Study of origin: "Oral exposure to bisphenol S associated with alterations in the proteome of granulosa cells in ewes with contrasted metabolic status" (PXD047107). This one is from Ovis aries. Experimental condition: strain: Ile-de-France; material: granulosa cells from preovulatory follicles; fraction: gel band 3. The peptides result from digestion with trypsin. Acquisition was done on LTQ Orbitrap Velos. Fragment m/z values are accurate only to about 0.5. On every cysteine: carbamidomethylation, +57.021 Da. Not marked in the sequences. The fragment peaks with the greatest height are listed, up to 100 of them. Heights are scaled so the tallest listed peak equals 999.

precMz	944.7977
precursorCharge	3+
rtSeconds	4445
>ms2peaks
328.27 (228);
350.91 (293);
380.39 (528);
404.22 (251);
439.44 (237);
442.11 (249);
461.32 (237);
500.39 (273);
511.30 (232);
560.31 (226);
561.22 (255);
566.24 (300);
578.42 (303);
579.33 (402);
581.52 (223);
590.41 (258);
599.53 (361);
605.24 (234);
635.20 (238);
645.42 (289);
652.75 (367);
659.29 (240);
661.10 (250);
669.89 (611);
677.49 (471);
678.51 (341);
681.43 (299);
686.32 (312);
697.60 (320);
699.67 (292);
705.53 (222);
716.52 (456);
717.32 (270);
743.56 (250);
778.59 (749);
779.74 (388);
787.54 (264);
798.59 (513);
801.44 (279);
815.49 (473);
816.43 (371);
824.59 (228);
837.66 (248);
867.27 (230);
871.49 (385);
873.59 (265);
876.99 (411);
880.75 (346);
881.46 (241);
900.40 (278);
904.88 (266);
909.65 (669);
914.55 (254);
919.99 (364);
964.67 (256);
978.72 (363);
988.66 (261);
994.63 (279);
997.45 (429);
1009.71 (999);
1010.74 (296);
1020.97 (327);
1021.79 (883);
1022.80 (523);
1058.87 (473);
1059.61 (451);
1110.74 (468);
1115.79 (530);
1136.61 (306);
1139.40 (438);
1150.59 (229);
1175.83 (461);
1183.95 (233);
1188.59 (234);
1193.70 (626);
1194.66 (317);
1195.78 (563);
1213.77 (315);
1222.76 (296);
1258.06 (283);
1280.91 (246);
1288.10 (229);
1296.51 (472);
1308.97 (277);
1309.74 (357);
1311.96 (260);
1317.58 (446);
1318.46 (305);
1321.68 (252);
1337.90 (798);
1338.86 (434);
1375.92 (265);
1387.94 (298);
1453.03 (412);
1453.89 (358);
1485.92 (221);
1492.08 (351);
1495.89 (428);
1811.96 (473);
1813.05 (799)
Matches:
1. AKQQFLVYCEIDGSGN[Deamidated]GWTVFQKR - 98%
Formula: C127H190N34O38S | Precursor error: +0.4 ppm | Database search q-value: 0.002 | Precursor neutral mass: 2831.371 Da
Explained peaks:
1009.71  y17^2+
1021.79  y8
1337.90  y12
778.59  y6
1193.70  y10
1115.79  y19^2+
1022.80  y8 iso1
798.59  b7-NH3
1811.96  b16
815.49  b7
677.49  y5
716.52  b6
1317.58  y22^2+
1338.86  y12 iso1
1495.89  b12
779.74  y6 iso1
978.72  b8
1194.66  y10 iso1
1136.61  y9
578.42  y4
964.67  y7
511.30  y8^2+
328.27  b3